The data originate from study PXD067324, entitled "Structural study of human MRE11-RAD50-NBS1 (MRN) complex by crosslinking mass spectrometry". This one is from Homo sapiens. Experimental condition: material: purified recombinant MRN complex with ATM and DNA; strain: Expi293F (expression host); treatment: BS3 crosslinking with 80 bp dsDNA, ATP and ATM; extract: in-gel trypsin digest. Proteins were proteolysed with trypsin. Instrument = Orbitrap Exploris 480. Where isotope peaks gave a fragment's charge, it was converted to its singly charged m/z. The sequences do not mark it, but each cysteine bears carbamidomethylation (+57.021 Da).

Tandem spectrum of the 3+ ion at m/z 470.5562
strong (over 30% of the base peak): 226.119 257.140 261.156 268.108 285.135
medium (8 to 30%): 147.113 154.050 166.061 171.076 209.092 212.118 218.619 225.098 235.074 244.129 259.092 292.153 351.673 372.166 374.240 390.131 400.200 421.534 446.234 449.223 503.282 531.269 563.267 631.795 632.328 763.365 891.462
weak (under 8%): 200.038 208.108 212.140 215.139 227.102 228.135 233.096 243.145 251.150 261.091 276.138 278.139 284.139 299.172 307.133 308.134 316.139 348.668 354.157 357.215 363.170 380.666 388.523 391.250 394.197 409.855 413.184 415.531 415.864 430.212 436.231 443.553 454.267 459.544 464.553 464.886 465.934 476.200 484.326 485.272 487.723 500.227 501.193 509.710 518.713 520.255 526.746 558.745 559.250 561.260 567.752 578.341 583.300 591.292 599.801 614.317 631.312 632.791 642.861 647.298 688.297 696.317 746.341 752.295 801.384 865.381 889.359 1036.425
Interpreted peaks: 147.113 [y1 +K], 261.156 [y2 +N], 374.240 [y3 +I], 503.282 [y4 +E], 632.328 [y5 +E], 763.365 [y6 +M], 891.462 [y7 +K], 446.234 [y7++], 563.267 [y9++ +SM(ox)], 631.795 [y10++ +H], 421.534 [y10+++], 285.135 [b2 +FH], 372.166 [b3 +S], 647.298 [b5 +M(ox)K], 1036.425 [b8 +MEE], 518.713 [b8++], 243.145 [y2-H2O], 244.129 [y2-NH3], 357.215 [y3-NH3], 485.272 [y4-H2O], 614.317 [y5-H2O], 746.341 [y6-NH3], 531.269 [y9-CH4SO++], 599.801 [y10-CH4SO++], 354.157 [b3-H2O], 501.193 [b4-H2O], 583.300 [b5-CH4SO], 380.666 [b6-H2O++], 509.710 [b8-H2O++], 257.140 [a2], 449.223 [precursor-CH4SO+++], 464.553 [precursor-H2O+++], 464.886 [precursor-NH3+++], 225.098 [internal HS], 228.135 [internal IN], 233.096 [internal ME-CO], 235.074 [internal SM(ox)], 259.092 [internal EE], 261.091 [internal ME], 276.138 [internal M(ox)K], 363.170 [internal SM(ox)K], 390.131 [internal MEE], 500.227 [internal HSM(ox)K]
Peptide: FHSM(ox)KMEEINK
Match probability: 99%
Mods: oxidation on M4 | Precursor mass error: -0.8 ppm | Explained intensity: 60% | Bonds covered: 10 of 10 | Residues whose order the peaks leave open: none